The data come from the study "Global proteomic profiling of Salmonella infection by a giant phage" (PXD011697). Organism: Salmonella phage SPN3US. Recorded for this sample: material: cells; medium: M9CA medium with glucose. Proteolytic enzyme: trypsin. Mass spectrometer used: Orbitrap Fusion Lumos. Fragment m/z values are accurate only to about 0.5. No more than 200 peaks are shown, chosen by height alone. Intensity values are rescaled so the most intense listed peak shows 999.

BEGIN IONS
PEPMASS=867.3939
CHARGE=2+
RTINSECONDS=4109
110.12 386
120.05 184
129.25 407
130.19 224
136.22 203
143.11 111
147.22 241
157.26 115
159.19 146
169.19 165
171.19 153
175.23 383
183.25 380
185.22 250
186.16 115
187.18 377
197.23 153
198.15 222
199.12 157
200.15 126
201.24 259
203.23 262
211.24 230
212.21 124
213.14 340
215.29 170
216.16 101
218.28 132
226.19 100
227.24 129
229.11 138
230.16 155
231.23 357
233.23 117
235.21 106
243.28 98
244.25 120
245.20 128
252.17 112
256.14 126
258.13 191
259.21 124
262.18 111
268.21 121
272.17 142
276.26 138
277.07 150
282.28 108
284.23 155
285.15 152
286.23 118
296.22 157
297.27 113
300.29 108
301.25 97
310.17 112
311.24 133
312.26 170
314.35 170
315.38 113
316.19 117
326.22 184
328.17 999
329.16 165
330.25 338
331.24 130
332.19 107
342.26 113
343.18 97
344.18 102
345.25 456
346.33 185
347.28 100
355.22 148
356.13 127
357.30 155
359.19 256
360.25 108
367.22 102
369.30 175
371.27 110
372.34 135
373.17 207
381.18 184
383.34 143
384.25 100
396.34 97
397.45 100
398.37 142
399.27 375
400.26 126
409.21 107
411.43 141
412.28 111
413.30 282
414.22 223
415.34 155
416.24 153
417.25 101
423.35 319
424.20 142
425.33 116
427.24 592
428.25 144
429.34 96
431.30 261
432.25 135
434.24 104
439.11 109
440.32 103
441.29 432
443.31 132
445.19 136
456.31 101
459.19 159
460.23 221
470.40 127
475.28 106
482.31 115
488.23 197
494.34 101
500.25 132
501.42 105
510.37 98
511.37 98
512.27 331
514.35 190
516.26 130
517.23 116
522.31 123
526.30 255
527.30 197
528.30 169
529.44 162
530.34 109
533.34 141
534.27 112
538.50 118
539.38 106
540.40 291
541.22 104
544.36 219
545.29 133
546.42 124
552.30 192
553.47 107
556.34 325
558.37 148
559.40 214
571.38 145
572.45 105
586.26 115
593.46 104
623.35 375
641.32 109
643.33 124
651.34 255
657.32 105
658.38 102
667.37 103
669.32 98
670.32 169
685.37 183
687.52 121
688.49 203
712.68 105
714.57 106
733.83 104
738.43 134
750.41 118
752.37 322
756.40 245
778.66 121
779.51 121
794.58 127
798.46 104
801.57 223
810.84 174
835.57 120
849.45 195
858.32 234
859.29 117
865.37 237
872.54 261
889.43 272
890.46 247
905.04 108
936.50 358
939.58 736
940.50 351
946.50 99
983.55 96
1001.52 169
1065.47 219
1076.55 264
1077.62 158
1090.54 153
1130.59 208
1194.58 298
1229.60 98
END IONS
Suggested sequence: LPDDVEEAIEAEM[Oxidation]EK
Match confidence: 99%
Modified residues: oxidation on M13; Chemical formula: C72H116N16O31S; Calculated monoisotopic mass: 1732.7713 Da; Error: +1.1 ppm; Matched intensity: 16%; Neutral mass: 1732.773 Da; Order not shown by the fragments: L1-P2
Ions assigned: y1-H2O at 129.25, y1 at 147.22, a2 at 183.25, b2 at 211.24, y2 at 276.26, b3 at 326.22, a4 at 413.30, y3 at 423.35, b4 at 441.29, b5-H2O at 522.31, b5 at 540.40, b5 iso1 at 541.22, y4 at 552.30, y5 at 623.35, b6-H2O at 651.34, b6 at 669.32, y6 at 752.37, b7 at 798.46, y7 at 865.37, y8 at 936.50, y9 at 1065.47, y10 at 1194.58